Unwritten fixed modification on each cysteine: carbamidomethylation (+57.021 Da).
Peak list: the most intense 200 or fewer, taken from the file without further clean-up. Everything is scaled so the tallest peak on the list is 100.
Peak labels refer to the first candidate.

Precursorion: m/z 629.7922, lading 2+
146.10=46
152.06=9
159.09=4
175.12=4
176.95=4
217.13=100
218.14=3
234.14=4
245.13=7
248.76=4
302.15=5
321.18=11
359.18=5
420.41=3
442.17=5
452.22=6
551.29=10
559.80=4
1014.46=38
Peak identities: 234.14 = y2 +SK, 321.18 = y3 +S, 452.22 = y4 +M, 551.29 = y5 +V, 1014.46 = y10, 245.13 = b2 +[Delta:H(2)C(2)]-AF, 302.15 = b3 +G, 359.18 = b4 +G, 217.13 = a2, 218.14 = a2 isotope
Match: [Delta:H(2)C(2)]-AFGGAYDVMSSK (fairly high, 85%)
Mods: an acetaldehyde adduct on the N-terminus | Monoisotopic mass: 1257.5700 Da | Source protein: Propionyl-CoA carboxylase beta chain, mitochondrial (pccb-1, Q20676) | Location: 430-441 | Neutral mass: 1257.570 Da | Order not fixed by the main ion series: A1-F2, A5-D7, S11-K12

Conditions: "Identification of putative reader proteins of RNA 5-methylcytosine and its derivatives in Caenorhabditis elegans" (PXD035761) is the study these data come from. The biological material was derived from Caenorhabditis elegans. The digestion used trypsin. MS used: Q Exactive. Fragment m/z values are singly charged equivalents where a charge could be assigned, and as recorded otherwise.